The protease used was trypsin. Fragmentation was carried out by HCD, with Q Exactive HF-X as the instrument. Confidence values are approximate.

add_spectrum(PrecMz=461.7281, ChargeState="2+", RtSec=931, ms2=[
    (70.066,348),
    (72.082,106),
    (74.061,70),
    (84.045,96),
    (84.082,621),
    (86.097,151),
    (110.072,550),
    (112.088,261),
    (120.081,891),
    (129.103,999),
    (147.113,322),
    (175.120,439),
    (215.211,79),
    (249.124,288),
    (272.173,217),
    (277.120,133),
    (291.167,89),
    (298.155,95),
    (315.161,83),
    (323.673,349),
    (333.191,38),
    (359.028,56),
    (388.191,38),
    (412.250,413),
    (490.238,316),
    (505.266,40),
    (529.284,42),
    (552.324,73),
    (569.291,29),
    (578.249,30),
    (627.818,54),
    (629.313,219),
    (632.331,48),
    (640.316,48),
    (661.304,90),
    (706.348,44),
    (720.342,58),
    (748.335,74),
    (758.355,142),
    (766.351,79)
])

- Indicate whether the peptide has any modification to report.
  Nope.

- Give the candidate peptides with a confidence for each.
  {"FERGGNSR": 0.99}

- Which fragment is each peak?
  84.045 immonium E-H2O, 112.088 immonium R-NH3, 120.081 immonium F, 175.120 y1, 249.124 a2, 277.120 b2, 315.161 y6-NH3^2+, 323.673 y6^2+, 388.191 y7^2+, 490.238 b4, 629.313 y6-NH3, 661.304 b6, 720.342 a7, 748.335 b7, 758.355 y7-NH3

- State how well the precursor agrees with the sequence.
  Using the theoretical m/z of 461.7281, one obtains an error of 0.0 ppm.

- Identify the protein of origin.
  Putative ATP-dependent RNA helicase Pl10 (D1Pas1, P16381), residues 118 to 125; number of other genes with the same peptide: 1.

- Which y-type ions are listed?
  y1, y6 and y7.

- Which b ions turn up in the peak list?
  b2, b4, b6 and b7.